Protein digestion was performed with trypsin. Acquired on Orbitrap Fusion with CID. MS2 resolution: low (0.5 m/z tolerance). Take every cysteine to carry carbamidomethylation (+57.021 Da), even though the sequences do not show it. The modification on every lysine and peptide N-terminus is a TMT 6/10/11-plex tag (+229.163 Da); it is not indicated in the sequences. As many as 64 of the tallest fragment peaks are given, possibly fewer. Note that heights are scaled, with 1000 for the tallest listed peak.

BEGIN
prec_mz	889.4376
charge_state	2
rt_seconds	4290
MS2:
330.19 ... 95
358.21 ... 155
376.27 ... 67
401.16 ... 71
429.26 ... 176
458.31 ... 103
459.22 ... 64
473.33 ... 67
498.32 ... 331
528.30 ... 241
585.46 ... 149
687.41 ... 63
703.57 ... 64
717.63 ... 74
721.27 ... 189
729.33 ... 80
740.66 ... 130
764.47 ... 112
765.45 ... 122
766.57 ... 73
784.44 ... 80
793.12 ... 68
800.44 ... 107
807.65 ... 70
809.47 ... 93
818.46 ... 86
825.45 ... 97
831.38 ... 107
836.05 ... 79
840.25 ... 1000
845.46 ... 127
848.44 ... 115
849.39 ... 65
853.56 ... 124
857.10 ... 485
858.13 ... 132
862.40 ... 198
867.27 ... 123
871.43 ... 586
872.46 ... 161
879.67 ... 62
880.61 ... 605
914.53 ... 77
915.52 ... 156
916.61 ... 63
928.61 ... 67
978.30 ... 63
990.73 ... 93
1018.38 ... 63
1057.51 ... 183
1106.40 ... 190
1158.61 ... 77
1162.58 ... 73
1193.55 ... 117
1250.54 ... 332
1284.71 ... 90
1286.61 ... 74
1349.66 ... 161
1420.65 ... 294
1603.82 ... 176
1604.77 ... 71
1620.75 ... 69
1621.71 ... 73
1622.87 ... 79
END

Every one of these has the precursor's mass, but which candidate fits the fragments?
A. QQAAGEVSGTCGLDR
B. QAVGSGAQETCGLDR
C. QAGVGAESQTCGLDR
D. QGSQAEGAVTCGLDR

The answer is QAVGSGAQETCGLDR, option B. Matching b and y ions: 6 for A, 17 for B, 11 for C and 6 for D.

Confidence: 99%
Explained peaks: 330.19 -> a1+; 358.21 -> b1+; 401.16 -> a2+; 429.26 -> b2+; 528.30 -> b3+; 585.46 -> b4+; 721.27 -> y6+; 729.33 -> b6+; 800.44 -> b7+; 880.61 -> prec-H2O++; 928.61 -> b8+; 978.30 -> y8+; 1057.51 -> b9+; 1106.40 -> y10+; 1158.61 -> b10+; 1193.55 -> y11+; 1250.54 -> y12+; 1349.66 -> y13+; 1420.65 -> y14+; 1603.82 -> b14+; 1604.77 -> b14+ isotope